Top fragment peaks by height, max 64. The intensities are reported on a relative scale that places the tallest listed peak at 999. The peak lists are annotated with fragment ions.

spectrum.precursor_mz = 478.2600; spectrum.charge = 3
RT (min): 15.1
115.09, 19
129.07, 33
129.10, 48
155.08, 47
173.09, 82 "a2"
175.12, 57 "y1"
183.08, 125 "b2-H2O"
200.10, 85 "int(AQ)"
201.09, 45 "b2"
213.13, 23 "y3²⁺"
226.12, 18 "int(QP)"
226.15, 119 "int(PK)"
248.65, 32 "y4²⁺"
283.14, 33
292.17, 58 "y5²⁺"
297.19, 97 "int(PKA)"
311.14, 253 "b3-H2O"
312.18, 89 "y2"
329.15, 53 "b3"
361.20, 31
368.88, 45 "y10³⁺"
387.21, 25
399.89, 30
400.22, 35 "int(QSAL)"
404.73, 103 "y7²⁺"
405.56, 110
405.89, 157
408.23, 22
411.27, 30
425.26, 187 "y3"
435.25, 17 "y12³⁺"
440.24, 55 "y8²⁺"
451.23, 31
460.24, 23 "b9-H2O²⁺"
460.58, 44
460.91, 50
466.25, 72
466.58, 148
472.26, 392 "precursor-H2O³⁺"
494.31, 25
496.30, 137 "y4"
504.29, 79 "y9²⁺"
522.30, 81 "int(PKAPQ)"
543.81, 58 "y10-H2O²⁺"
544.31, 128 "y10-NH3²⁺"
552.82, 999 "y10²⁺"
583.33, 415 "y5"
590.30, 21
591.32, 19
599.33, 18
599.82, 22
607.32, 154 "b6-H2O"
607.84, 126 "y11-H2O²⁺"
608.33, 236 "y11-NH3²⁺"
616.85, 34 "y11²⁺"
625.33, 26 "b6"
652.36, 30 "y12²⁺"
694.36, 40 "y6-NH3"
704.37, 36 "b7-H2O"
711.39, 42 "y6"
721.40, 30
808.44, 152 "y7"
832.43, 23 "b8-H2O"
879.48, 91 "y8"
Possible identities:
1) EAQPKAPQSALHR - 99%
Precursor error: -0.1 ppm; Bond coverage: 12 of 12; Precursor neutral mass: 1431.758 Da

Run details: Sample conditions: run type: standard. The method of fragmentation was HCD. The sample consists of synthetic peptides.